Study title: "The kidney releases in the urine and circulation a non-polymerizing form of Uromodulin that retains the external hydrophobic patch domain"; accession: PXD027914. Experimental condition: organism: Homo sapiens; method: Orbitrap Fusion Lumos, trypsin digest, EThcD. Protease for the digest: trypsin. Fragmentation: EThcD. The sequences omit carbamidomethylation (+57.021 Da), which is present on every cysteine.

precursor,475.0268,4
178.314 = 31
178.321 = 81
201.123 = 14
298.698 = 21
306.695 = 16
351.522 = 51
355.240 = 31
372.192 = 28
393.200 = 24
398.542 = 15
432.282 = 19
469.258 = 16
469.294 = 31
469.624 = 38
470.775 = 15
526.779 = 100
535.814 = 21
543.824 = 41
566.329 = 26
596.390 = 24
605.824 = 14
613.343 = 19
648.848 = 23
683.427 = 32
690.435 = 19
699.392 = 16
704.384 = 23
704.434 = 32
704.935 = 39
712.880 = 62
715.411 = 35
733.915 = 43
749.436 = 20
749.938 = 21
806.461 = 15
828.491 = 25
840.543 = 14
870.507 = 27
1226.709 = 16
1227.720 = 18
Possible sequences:
1. LSITVPAERIETAVNKR: 90%
Modified residues: none
Elemental formula: C82H145N25O26
Explained intensity: 28%
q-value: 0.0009
Stretches of unproven order: L1-S2, I3-T4, V5-E8, R9-E11, T12-V14
Fragment ions: 543.824 y9 2+ | 566.329 y15 3+ | 535.814 z9 2+ | 733.915 z13 2+ | 201.123 b2 | 432.282 c4 | 828.491 c8 | 1226.709 c11 | 749.436 c14 2+ | 806.461 c15 2+ | 870.507 c16 2+ | 470.775 p-NH3 4+ | 749.938 c14 2+ 13C | 1227.720 c11 13C